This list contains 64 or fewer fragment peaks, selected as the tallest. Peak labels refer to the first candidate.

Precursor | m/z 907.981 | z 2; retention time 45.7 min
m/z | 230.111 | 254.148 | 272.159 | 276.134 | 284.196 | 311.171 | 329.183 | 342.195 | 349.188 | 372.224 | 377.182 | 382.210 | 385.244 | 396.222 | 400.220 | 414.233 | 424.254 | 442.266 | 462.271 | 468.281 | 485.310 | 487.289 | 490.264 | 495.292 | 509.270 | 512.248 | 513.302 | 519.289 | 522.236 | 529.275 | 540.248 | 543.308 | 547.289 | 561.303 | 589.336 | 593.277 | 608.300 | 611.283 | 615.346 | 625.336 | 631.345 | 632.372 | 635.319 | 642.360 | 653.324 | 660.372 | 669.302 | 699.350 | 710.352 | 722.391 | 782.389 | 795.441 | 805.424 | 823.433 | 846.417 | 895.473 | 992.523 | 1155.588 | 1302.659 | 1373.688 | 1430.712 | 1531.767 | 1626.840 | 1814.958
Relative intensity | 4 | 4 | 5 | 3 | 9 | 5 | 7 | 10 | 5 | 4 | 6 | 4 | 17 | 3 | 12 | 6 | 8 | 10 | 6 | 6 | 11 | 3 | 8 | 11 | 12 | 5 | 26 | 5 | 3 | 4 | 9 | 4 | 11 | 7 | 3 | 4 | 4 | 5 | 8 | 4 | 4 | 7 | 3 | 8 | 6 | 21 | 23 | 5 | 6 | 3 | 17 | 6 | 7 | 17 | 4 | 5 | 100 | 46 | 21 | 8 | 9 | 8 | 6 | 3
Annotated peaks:
m/z 509.270: y5
m/z 669.302: y6 +C[Carbamidomethyl]
m/z 782.389: y7 +L
m/z 895.473: y8 +I
m/z 992.523: y9 +P
m/z 1155.588: y10 +Y
m/z 1302.659: y11 +F
m/z 1373.688: y12 +A
m/z 1430.712: y13 +G
m/z 1531.767: y14 +T
m/z 284.196: b3 +AVL
m/z 385.244: b4 +T
m/z 442.266: b5 +G
m/z 513.302: b6 +A
m/z 660.372: b7 +F
m/z 823.433: b8 +Y
m/z 1626.840: y15-18
m/z 424.254: b5-18
m/z 495.292: b6-18
m/z 642.360: b7-18
m/z 805.424: b8-18
m/z 485.310: a6
m/z 632.372: a7
m/z 795.441: a8
m/z 1814.958: precursor
m/z 230.111: int TGA
m/z 254.148: int LTG-18
m/z 272.159: int LTG
m/z 276.134: int GAF
m/z 377.182: int TGAF
m/z 487.289: int YPIL
Best hit: AVLTGAFYPILC[Carbamidomethyl]GSAFK (confidence 0.99)
Elemental formula: C86H131N19O22S | Calculated monoisotopic mass: 1813.9437 Da | Explained intensity: 71% | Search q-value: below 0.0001 | Protein match: Elongation factor G (fusA, B8H414) | Protein positions: 248-264

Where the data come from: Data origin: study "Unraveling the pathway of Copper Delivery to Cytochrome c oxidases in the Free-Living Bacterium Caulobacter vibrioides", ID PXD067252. Organism of origin: Caulobacter vibrioides NA1000. Sample details: strain: NA1000; material: whole cells. The protease here was trypsin. Spectra were acquired on timsTOF Pro.